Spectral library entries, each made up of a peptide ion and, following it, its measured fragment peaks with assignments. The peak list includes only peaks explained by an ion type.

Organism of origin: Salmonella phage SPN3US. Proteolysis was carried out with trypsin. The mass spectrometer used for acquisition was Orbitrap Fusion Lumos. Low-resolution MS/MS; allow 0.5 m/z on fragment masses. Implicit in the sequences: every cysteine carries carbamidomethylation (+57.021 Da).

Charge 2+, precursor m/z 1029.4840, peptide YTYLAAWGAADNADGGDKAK
575.3,100% y6;
410.1,99% b3-H2O;
1189.5,83% y13;
428.2,54% b3;
875.5,51% y9;
265.1,44% b2;
1061.5,43% y11;
247.1,41% b2-H2O;
690.4,34% y7;
1375.6,29% y14;
759.4,28% y16^2;
346.2,26% y3;
612.3,26% b5;
594.4,25% b5-H2O;
129.1,25% y1-H2O;
1132.5,25% y12;
665.4,23% b6-H2O;
990.4,21% y10;
541.3,20% b4;
584.4,19% a5
Probability: 99%

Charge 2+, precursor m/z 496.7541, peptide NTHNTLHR
389.4,100% y6^2;
640.4,96% y5;
488.1,77% prec-H2O^2;
175.2,53% y1;
110.1,46% imm. H;
777.5,40% y6;
526.4,34% y4;
312.2,33% y2;
341.3,29% b6^2;
439.7,28% y7^2;
353.2,20% b3;
425.3,18% y3;
188.2,16% a2;
623.4,16% y5-NH3
Probability: 99%

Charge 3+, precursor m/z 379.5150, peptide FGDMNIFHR
120.2,100% imm. F;
459.3,31% y3;
175.1,19% y1;
312.2,17% y2;
686.4,14% y5;
572.3,13% y4;
104.2,11% imm. M;
320.2,7% b3;
110.1,7% imm. H;
573.3,5% y4 isotope;
295.2,4% y2-NH3;
460.3,4% y3 isotope;
687.3,4% y5 isotope;
669.3,4% y5-NH3;
817.4,3% y6;
177.2,3% a2
Probability: 99%

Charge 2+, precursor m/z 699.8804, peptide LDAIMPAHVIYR
855.5,100% y7;
300.2,68% b3;
136.1,40% imm. Y;
986.6,36% y8;
229.2,28% b2;
175.2,24% y1;
428.3,21% y7^2;
385.3,21% a4;
493.9,17% y8^2;
157.1,16% y1-H2O;
110.2,15% imm. H;
691.1,13% prec-H2O^2;
201.3,13% a2;
413.3,12% b4;
338.2,10% y2;
550.4,9% y4;
856.5,9% y7 isotope;
687.4,9% y5
Probability: 99%

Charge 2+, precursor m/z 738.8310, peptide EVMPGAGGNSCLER
559.7,100% y11^2;
229.2,48% b2;
201.2,42% a2;
175.1,24% y1;
1117.4,22% y11;
1020.5,21% y10;
892.4,20% y8;
104.2,13% imm. M;
835.4,13% y7;
211.2,12% b2-H2O;
664.4,10% y5
Probability: 99%